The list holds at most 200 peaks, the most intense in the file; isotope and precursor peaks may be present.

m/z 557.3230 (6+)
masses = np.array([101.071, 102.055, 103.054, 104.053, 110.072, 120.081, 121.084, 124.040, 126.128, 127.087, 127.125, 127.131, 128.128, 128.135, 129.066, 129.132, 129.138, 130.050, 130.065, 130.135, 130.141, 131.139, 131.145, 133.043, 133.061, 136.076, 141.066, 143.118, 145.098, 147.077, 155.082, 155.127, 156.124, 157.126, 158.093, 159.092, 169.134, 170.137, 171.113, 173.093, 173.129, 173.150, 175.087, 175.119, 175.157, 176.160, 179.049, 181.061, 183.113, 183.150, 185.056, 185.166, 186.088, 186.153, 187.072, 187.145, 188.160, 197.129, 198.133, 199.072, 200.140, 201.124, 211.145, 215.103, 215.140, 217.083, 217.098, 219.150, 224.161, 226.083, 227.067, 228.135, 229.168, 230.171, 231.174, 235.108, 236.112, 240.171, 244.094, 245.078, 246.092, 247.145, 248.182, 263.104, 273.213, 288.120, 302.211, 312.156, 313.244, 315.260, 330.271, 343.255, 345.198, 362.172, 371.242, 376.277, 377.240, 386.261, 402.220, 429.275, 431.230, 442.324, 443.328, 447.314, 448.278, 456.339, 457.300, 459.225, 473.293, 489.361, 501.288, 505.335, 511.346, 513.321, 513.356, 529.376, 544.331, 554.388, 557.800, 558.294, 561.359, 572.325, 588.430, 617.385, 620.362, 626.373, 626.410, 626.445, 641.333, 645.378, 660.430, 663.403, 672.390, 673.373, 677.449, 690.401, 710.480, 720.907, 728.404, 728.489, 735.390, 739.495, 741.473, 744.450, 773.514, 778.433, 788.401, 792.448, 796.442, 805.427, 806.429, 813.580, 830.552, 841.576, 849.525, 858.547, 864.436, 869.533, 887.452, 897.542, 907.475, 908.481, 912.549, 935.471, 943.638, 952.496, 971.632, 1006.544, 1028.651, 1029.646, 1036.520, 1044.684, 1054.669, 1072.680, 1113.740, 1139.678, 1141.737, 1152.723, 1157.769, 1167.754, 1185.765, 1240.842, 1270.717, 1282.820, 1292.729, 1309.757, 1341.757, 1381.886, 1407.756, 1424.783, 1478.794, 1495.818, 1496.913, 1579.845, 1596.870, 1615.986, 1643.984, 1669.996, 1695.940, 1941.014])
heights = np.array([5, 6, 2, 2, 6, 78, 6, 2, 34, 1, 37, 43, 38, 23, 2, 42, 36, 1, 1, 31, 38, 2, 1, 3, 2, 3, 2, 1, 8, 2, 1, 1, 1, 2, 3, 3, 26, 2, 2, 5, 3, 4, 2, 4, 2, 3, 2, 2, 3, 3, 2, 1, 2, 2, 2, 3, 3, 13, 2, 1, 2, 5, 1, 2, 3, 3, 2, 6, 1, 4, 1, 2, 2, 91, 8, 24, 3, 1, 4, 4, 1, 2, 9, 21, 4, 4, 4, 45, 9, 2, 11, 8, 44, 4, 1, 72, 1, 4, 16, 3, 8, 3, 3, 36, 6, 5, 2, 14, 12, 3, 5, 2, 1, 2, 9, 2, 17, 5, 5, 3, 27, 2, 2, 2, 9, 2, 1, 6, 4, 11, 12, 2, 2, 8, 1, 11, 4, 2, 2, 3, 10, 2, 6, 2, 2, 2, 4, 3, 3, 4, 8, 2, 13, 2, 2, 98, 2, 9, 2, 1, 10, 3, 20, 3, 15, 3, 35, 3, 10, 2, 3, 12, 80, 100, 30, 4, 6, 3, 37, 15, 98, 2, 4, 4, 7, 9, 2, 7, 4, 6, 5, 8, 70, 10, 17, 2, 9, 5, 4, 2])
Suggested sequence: [TMT6plex]-N[Deamidated]GVK[TMT6plex]ITLPVDFVTADK[TMT6plex]FDENAK[TMT6plex] (secure, 99%)
Molecular formula: C141[13C]16H252N30[15N]4O44 | Calculated monoisotopic mass: 3337.8945 Da | Share of listed intensity explained: 81% | Bonds covered: 21 of 21 | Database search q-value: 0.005 | Source protein: Phosphoglycerate kinase 1 (PGK1, P00558) | Precursor neutral mass: 3337.894 Da | Stretches of unproven order: none
Interpreted peaks: {"376.277": "y1", "447.314": "y2", "224.161": "y2(2+)", "561.359": "y3", "690.401": "y4", "805.427": "y5", "952.496": "y6", "1309.757": "y7", "1424.783": "y8", "1495.818": "y9", "1596.870": "y10", "1695.940": "y11", "345.198": "b1", "402.220": "b2", "501.288": "b3", "858.547": "b4", "971.632": "b5", "1072.680": "b6", "1185.765": "b7", "1282.820": "b8", "1381.886": "b9", "1496.913": "b10", "1643.984": "b11", "544.331": "y3-NH3", "672.390": "y4-H2O", "673.373": "y4-NH3", "788.401": "y5-NH3", "935.471": "y6-NH3", "1292.729": "y7-NH3", "1407.756": "y8-NH3", "1478.794": "y9-NH3", "1579.845": "y10-NH3", "1941.014": "y13-NH3", "1054.669": "b6-H2O", "1167.754": "b7-H2O", "473.293": "a3", "830.552": "a4", "943.638": "a5", "1044.684": "a6", "1157.769": "a7", "1615.986": "a11", "145.098": "TA-CO internal", "155.082": "TA-H2O internal", "158.093": "NA-CO internal", "169.134": "PV-CO internal", "173.093": "TA internal", "173.129": "VT-CO internal", "183.113": "VT-H2O internal", "183.150": "LP-CO internal", "186.088": "NA internal", "187.072": "AD internal", "187.145": "IT-CO internal", "197.129": "PV internal", "201.124": "VT internal", "211.145": "LP internal", "215.103": "VD internal", "215.140": "IT internal", "217.083": "DE-CO internal", "219.150": "FV-CO internal", "226.083": "EN-H2O internal", "227.067": "DE-H2O internal", "235.108": "DF-CO internal", "244.094": "EN internal", "245.078": "DE internal", "247.145": "FV internal", "263.104": "DF internal", "288.120": "TAD internal", "312.156": "PVD internal", "362.172": "VDF internal", "459.225": "PVDF internal", "505.335": "K[TMT6plex]F internal", "558.294": "PVDFV internal", "620.362": "DK[TMT6plex]F internal", "645.378": "TADK[TMT6plex] internal", "735.390": "DK[TMT6plex]FD internal", "102.055": "imm(E)", "120.081": "imm(F)", "230.171": "whole tag", "126.128": "reporter ion", "127.125": "reporter ion", "127.131": "reporter ion", "128.128": "reporter ion", "128.135": "reporter ion", "129.132": "reporter ion", "129.138": "reporter ion", "130.135": "reporter ion", "130.141": "reporter ion", "131.139": "reporter ion", "131.145": "reporter ion", "121.084": "imm(F) iso1", "170.137": "PV-CO internal iso1", "198.133": "PV internal iso1", "231.174": "whole tag iso1", "236.112": "DF-CO internal iso1"}

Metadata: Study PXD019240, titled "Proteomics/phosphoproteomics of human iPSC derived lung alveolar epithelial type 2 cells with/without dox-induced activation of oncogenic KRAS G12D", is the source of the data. Sample from Homo sapiens. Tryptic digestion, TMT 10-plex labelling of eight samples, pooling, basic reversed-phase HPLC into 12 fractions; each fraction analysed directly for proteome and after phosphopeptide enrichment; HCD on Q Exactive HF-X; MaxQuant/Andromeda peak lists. Sample conditions: strain: iPSC line with NKX2-1 GFP and SFTPC tdTomato reporters; material: iPSC-derived alveolar epithelial type 2 cells; genotype: doxycycline-inducible KRAS G12D in AAVS1; extract: whole proteome; tmt mix: doxycycline vs vehicle. The protein sample was treated with trypsin for digestion. MS/MS acquired on Q Exactive HF-X. The peak lists were processed by MaxQuant, which moves fragments of known charge to their 1+ m/z.